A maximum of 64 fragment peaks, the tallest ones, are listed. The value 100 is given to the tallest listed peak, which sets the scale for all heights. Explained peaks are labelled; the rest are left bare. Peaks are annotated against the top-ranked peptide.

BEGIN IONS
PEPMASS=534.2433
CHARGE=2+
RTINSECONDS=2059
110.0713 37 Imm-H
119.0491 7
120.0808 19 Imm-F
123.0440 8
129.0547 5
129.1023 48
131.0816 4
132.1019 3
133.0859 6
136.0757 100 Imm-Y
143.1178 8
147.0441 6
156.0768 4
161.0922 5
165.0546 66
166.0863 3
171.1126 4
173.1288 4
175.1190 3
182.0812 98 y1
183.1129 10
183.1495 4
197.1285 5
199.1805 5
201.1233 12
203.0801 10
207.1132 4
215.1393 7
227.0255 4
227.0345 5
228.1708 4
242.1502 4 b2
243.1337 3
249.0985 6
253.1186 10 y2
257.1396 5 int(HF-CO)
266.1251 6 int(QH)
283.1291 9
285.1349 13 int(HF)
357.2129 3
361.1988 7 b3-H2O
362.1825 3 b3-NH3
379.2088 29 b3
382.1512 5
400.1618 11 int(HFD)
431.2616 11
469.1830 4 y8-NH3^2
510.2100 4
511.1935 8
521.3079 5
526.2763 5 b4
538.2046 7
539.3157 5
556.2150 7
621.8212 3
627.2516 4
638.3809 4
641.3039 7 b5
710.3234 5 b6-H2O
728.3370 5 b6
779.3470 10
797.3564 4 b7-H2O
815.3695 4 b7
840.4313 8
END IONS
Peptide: LQHFDSSAY [99%]
Calculated monoisotopic mass: 1066.4720 Da | Precursor error: +0.1 ppm | Explained intensity: 51% | From protein: Laminin subunit alpha-4 (LAMA4, Q16363) | Residues: 766-774 | Organism: Homo sapiens | Neutral mass: 1066.472 Da

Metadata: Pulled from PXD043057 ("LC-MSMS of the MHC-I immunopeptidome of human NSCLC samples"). The analysed material came from Homo sapiens. The sample: material: lung tumor tissue; clinical group: non-small cell lung carcinoma; extract: MHC class I immunoprecipitation (W6/32), eluted peptides. Proteolytic digestion was not part of the sample preparation. Recorded on orbitrap.